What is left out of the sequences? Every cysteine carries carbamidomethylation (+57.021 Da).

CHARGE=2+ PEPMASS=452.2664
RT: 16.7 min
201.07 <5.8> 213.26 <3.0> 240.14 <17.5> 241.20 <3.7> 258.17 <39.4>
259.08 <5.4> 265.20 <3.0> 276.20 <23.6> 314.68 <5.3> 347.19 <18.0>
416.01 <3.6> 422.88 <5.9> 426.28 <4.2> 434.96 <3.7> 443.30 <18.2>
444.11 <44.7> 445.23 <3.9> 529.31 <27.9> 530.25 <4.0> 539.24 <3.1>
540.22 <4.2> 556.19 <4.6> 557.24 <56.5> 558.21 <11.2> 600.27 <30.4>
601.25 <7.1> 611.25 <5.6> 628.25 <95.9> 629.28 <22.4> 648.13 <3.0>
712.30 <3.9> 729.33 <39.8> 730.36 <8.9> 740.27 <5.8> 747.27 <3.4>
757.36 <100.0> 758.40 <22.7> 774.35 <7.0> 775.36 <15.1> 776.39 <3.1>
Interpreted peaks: 276.20 -> y2 +EK; 347.19 -> y3 +A; 747.27 -> y7; 444.11 -> b4; 557.24 -> b5 +I; 628.25 -> b6 +A; 757.36 -> b7 +E; 426.28 -> b4-H2O; 539.24 -> b5-H2O; 540.22 -> b5-NH3; 611.25 -> b6-NH3; 740.27 -> b7-NH3; 529.31 -> y5-H2O or a5; 443.30 -> prec-H2O(2+); 445.23 -> b4 13C; 558.21 -> b5 13C; 629.28 -> b6 13C; 758.40 -> b7 13C
Proposed sequence: RVTSIAEK (confidence 0.99)
Chemical formula: C38H70N12O13; Monoisotopic mass: 902.5185 Da; Mass error: -0.3 ppm; Bonds covered: 5 of 7; From protein: Glycine--tRNA ligase beta subunit (glyS, P54381); Location: 364-371; Observed mass: 902.518 Da

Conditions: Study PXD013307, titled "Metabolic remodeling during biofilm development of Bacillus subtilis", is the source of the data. The sample was obtained from Bacillus subtilis subsp. subtilis NCIB 3610 = ATCC 6051 = DSM 10. Sample conditions: strain: NCIB 3610; material: pellicle biofilm cells; time: 32 h. The proteins underwent trypsin digestion. Fragmentation by HCD. Fragment masses are of low resolution, good to about 0.5 m/z.